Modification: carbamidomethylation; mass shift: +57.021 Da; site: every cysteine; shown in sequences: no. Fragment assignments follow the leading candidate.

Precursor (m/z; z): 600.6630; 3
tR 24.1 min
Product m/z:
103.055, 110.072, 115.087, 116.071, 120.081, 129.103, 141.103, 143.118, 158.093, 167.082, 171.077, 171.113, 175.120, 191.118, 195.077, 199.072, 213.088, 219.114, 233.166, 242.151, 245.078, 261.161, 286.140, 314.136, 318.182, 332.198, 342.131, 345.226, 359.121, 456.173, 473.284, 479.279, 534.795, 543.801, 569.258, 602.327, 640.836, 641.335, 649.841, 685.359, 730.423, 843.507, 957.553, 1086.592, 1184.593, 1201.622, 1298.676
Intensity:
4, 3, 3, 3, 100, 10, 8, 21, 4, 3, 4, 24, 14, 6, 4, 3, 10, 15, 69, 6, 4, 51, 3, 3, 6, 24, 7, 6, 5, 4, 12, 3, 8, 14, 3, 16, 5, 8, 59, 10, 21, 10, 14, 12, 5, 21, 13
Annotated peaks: 175.120: y1 +R | 345.226: y3 +GL | 473.284: y4 +Q | 602.327: y5 +E | 730.423: y6 +K | 843.507: y7 +L | 957.553: y8 +N | 479.279: y8²⁺ | 1086.592: y9 +Q(deam) | 543.801: y9²⁺ | 1201.622: y10 +N(deam) | 1298.676: y11 +P | 649.841: y11²⁺ | 685.359: y12²⁺ +A | 261.161: b2 +LF | 332.198: b3 +A | 158.093: y1-NH3 | 534.795: y9-H2O²⁺ | 1184.593: y10-NH3 | 640.836: y11-H2O²⁺ | 233.166: a2 | 143.118: internal-AV-CO | 171.113: internal-AV | 191.118: internal-FA-CO | 213.088: internal-PN(deam) | 219.114: internal-FA | 242.151: internal-AVA | 245.078: internal-N(deam)Q(deam) | 318.182: internal-FAV | 342.131: internal-PN(deam)Q(deam) | 359.121: internal-N(deam)Q(deam)N | 456.173: internal-PN(deam)Q(deam)N | 569.258: internal-PN(deam)Q(deam)NL | 120.081: Imm-F | 641.335: y11-H2O²⁺ isotope
First choice: LFAVAPN(deam)Q(deam)NLKEQGLR [almost certain]
Molecular formula: C80H130N22O25
Precursor mass error: +5.2 ppm
Bonds covered: 13 of 15
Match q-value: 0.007
Source protein: Collagen alpha-2(VI) chain (COL6A2, P12110)
Neutral mass: 1798.967 Da
Order not shown by the fragments: L1-F2, G14-L15

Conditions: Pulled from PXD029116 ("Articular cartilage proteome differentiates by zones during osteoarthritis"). The sample was prepared from Homo sapiens. Sample conditions: material: articular cartilage; extract: superficial zone. Digested with trypsin. Note that the instrument was Q Exactive.